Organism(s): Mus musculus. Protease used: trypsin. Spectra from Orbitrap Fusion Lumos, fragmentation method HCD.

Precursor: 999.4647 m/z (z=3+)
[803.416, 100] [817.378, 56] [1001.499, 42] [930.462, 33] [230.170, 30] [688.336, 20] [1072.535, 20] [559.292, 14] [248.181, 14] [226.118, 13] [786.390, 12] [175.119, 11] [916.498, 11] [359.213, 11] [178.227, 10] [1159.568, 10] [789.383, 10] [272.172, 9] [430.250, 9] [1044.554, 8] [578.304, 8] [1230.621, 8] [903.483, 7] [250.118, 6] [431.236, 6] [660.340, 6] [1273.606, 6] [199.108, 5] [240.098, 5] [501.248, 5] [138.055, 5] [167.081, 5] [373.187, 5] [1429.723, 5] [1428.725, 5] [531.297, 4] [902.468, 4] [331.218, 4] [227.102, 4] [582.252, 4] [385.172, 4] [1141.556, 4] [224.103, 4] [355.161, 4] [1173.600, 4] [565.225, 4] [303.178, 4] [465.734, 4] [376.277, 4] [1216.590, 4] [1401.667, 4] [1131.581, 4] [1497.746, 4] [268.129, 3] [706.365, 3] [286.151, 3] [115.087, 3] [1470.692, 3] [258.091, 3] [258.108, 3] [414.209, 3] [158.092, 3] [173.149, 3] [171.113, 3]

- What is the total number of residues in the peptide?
  A total of 25 residues.

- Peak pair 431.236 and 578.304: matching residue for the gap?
  The spacing of 147.068 matches phenylalanine (F), whose residue mass is 147.068.

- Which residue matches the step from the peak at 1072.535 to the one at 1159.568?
  The match is serine (S): gap 87.033, residue mass 87.032.

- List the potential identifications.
  (tmt)-EAEEELAASGGQS(ph)PTGEQIPQFQQR (confidence 98%)

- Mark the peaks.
  y6 803.416 | b5 817.378 | b7 1001.499 | b6 930.462 | tag ion 230.170 | b4 688.336 | b8 1072.535 | b3 559.292 | int(PQ) 226.118 | y6-NH3 786.390 | y1 175.119 | y7 916.498 | b1 359.213 | b9 1159.568 | a5 789.383 | b2 430.250 | y8 1044.554 | y4 578.304 | y10 1230.621 | y3 431.236 | a4 660.340 | b11 1273.606 | int(PT) 199.108 | int(EQ-H2O) 240.098 | int(PQFQ) 501.248 | int(PQF) 373.187 | y12 13C 1429.723 | y12 1428.725 | a3 531.297 | a6 902.468 | a1 331.218 | int(PTGE) 385.172 | b9-H2O 1141.556 | y9 1173.600 | y2 303.178 | b10 1216.590 | b12 1401.667 | y13-H3PO4 1497.746 | y5 706.365 | y2-NH3 286.151 | b13-H3PO4 1470.692 | int(EQ) 258.108 | y3-NH3 414.209 | y1-NH3 158.092 | int(PT-CO) 171.113